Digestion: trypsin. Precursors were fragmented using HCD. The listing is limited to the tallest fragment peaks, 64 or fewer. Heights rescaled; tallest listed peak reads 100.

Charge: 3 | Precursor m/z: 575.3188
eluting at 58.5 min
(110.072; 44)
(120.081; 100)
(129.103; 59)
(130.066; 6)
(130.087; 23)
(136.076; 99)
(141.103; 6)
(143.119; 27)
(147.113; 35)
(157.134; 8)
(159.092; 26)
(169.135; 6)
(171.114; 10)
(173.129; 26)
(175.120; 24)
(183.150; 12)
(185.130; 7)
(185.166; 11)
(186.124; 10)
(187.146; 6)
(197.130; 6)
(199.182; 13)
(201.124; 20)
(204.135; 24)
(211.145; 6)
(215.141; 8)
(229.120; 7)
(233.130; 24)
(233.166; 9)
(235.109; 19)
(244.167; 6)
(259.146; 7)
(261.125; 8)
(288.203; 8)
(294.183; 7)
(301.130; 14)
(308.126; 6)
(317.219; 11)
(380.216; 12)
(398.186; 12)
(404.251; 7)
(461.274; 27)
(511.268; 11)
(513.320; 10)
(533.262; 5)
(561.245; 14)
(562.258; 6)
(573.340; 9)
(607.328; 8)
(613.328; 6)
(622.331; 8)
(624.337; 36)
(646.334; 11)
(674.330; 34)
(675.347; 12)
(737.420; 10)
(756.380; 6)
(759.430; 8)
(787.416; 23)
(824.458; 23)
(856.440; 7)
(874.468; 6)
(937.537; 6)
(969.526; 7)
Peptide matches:
* IPYHYLISLYGSLGK - very high, 99%
Modified residues: none
Elemental formula: C84H126N18O21
Mass error: +0.0 ppm
Backbone bonds with an ion: 12 of 14
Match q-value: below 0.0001
Precursor neutral mass: 1722.935 Da
Fragment ions:
110.07 immonium H
129.10 y1-H2O
130.09 y1-NH3
136.08 immonium Y
143.12 internal LG-CO
147.11 y1
171.11 internal LG
173.13 internal IS-CO
183.15 a2
186.12 y2-H2O
201.12 internal IS
204.14 y2
211.15 b2
233.13 internal PY-CO
261.13 internal PY
301.13 internal YH
308.13 internal YGS
317.22 y3
398.19 internal PYH
404.25 y4
461.27 y5
511.27 b4
561.25 internal PYHY
624.34 y6
646.33 a5
674.33 b5
737.42 y7
787.42 b6
824.46 y8
937.54 y9
969.53 b8-H2O